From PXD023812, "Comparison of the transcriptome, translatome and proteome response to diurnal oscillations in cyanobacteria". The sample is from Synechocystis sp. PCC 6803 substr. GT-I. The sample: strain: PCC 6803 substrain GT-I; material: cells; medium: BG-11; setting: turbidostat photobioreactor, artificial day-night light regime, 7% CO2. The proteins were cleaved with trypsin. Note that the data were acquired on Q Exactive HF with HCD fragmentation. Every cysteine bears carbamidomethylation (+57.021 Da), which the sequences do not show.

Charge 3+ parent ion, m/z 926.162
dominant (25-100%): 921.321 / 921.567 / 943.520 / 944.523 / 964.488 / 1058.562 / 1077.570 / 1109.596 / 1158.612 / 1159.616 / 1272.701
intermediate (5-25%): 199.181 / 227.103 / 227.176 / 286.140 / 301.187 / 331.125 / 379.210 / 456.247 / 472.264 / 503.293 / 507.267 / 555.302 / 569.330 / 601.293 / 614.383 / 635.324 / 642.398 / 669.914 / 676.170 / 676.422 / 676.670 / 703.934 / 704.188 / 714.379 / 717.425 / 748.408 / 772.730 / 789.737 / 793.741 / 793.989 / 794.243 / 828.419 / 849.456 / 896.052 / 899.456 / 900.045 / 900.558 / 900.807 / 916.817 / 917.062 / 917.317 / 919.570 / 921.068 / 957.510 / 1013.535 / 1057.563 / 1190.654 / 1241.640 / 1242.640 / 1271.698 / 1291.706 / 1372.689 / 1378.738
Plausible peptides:
1. LVDQILTAALQSEGDLPIANLGDQPGK: 0.90
Formula: C121H202N32O42
Matched intensity: 14%
Bond coverage: 8 of 26
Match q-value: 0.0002
Source protein: beta-N-acetylhexosaminidase (bgl, P74340)
Residues: 365-391
Observed mass: 2775.464 Da
Fragment annotation:
- y3, 301.187
- y6, 601.293
- y7, 714.379
- y8, 828.419
- y9, 899.456
- y11, 1109.596
- y11^2, 555.302
- b4, 456.247
- b5, 569.330